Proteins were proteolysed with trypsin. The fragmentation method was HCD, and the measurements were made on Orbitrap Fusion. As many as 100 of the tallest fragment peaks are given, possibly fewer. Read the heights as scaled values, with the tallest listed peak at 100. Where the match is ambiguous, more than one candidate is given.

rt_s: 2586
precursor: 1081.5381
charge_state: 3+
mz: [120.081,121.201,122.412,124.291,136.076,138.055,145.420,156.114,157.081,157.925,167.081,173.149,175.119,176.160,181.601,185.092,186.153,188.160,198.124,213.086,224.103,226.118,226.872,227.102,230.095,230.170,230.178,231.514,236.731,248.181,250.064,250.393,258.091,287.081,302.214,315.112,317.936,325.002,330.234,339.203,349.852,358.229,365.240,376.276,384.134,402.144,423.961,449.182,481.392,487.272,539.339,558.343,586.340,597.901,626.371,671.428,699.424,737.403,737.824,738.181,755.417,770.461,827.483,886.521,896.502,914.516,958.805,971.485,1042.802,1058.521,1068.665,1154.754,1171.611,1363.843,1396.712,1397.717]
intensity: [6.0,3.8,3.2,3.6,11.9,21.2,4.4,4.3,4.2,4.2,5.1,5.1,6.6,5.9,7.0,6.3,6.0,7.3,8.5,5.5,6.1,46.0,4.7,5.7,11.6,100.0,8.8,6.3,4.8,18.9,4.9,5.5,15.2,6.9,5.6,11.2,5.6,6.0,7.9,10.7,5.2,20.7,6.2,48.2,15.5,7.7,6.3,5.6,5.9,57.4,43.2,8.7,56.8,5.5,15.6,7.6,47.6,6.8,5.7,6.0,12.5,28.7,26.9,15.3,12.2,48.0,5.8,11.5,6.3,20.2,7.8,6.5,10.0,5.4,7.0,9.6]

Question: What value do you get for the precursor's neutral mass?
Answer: Result 3241.592 Da; calc: (m/z − 1.00728) × 3.

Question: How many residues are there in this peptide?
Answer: 26 residues in total.

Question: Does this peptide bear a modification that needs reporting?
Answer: Yes; a TMT 6/10/11-plex tag on the N-terminus, carbamidomethylation on C9 and a TMT 6/10/11-plex tag on K26.

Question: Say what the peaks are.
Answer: 136.076 immonium Y | 167.081 internal SP-H2O | 185.092 internal SP | 198.124 internal PQ-CO | 226.118 internal PQ | 230.095 internal PC[Carbamidomethyl]-CO | 230.170 tag ion | 258.091 internal PC[Carbamidomethyl] | 315.112 internal PC[Carbamidomethyl]G | 330.234 a1 | 339.203 internal PQI | 358.229 b1 | 376.276 y1 | 402.144 internal GSPC[Carbamidomethyl] | 487.272 b2 | 539.339 y2 | 558.343 a3 | 586.340 b3 | 626.371 y3 | 671.428 a4 | 699.424 b4 | 737.403 y4-H2O | 755.417 y4 | 770.461 b5 | 827.483 b6 | 886.521 a7 | 896.502 b7-H2O | 914.516 b7 | 971.485 y6 | 1058.521 y7 | 1396.712 y10 | 1397.717 y10 13C

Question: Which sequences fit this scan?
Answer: [TMT6plex]-QEVIAGSPC[Carbamidomethyl]GSLMEGTPQISSEESYK[TMT6plex] [near certain, 99%]

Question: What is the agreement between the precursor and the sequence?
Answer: The deviation from the calculated m/z of 1081.5369 is +1.1 ppm.

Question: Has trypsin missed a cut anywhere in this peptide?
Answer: Missed cleavages: none.

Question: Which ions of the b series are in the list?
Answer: b1, b2, b3, b4, b5, b6 and b7.